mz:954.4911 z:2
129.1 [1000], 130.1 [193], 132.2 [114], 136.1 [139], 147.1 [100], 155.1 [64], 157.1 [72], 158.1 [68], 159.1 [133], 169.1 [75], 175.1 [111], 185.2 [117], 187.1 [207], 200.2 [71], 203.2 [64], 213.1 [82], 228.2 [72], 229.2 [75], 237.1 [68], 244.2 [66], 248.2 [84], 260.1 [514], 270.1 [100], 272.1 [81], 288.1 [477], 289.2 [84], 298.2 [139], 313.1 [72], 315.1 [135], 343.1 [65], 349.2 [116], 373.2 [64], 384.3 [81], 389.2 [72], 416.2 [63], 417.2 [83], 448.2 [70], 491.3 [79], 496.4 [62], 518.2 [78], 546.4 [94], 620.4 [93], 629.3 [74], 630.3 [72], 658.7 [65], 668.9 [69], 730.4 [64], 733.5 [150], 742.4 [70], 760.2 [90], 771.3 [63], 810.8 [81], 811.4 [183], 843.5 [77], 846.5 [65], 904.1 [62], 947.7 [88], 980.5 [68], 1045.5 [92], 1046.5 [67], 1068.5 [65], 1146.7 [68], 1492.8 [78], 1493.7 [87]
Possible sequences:
1) TWKPGDFETLLGDVTTK: near certain
Modifications: none; Formula: C87H134N20O28; Mass error: +0.0 ppm; Explained intensity: 49%; Bonds covered: 11 of 16; Order not shown by the fragments: P4-E8, G12-D13
Matched peaks: y1-H2O+ (129.1) | y1+ (147.1) | Imm-W (159.1) | y2+ (248.2) | a2+ (260.1) | b2-H2O+ (270.1) | b2+ (288.1) | y3+ (349.2) | b3+ (416.2) | y4+ (448.2) | b4-NH3+ (496.4) | y5-NH3+ (546.4) | y6+ (620.4) | y7+ (733.5) | y8+ (846.5) | y16++ (904.1) | y9+ (947.7) | b9-NH3+ (1045.5) | b9-NH3+ isotope (1046.5) | y14+ (1492.8) | y14+ isotope (1493.7)

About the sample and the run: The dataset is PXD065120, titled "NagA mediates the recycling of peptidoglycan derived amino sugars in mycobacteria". The biological material was derived from Mycolicibacterium smegmatis. Experimental condition: material: whole cells; medium: Middlebrook 7H9; time: mid-exponential phase (OD600 0.8); genotype: wild type. The proteins had been digested by trypsin. These spectra were measured on Orbitrap Fusion. Fragments were measured at unit resolution, so match them within 0.5 m/z.